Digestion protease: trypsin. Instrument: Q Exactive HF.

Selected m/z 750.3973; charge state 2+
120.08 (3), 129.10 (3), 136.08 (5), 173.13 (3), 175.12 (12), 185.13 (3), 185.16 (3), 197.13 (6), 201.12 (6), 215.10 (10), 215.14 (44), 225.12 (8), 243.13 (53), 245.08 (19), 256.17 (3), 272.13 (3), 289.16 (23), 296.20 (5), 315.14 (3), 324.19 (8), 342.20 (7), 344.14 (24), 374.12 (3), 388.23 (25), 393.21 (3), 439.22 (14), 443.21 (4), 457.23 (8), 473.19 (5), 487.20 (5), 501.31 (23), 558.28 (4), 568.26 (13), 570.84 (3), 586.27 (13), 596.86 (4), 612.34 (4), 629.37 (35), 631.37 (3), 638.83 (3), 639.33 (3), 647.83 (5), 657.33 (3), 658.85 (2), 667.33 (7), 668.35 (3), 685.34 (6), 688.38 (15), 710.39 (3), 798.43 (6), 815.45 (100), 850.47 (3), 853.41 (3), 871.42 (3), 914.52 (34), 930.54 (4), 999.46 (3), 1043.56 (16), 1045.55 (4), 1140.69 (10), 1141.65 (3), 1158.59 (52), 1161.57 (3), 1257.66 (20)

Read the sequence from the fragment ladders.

The precursor ion at m/z 750.3973 carries charge 2+, so its neutral mass is 1498.780 Da.

y ladder (C-terminus first), start = water + proton (19.018):
y1 175.12: +156.10 = R
y2 289.16: +114.04 = N
y3 388.23: +99.07 = V
y4 501.31: +113.08 = L/I
y5 629.37: +128.06 = Q
y6 815.45: +186.08 = W
y7 914.52: +99.07 = V
y8 1043.56: +129.04 = E
y9 1158.59: +115.03 = D
y10 1257.66: +99.07 = V
Interval from the last y ion to the full peptide (MH+): 242.13 = a mass that would fit E + L/I, or K + N

b series (read from the N-terminus; start 1.007, a proton):
b2 243.13: +242.12 = a mass that would fit E + L/I, or K + N
b3 342.20: +99.07 = V
b4 457.23: +115.03 = D
b5 586.27: +129.04 = E
b6 685.34: +99.07 = V
b7 871.42: +186.08 = W

Result: [gap 242.12]VDEVWQLVNR, incomplete where a mass is shown. Mass does not tell L from I, so L stands for either.

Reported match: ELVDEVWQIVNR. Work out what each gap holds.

Gap 242.12 -> EL (242.127)
Calculated mass 1498.778 Da; observed 1498.780 Da.

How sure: almost certain
Ions assigned:
- y1 +R, 175.12
- y2 +N, 289.16
- y3 +V, 388.23
- y4 +I, 501.31
- y5 +Q, 629.37
- y6 +W, 815.45
- y7 +V, 914.52
- y8 +E, 1043.56
- y9 +D, 1158.59
- y10 +V, 1257.66
- b2 +EL, 243.13
- b3 +V, 342.20
- b4 +D, 457.23
- b5 +E, 586.27
- b6 +V, 685.34
- b7 +W, 871.42
- y2-NH3, 272.13
- y5-NH3, 612.34
- y6-NH3, 798.43
- b2-H2O, 225.12
- b3-H2O, 324.19
- b4-H2O, 439.22
- b5-H2O, 568.26
- b6-H2O, 667.33
- b7-H2O, 853.41
- a2, 215.14
- a5, 558.28
- internal VD, 215.10
- internal DE, 245.08
- internal WQ, 315.14
- internal VDE, 344.14
- internal VDEV, 443.21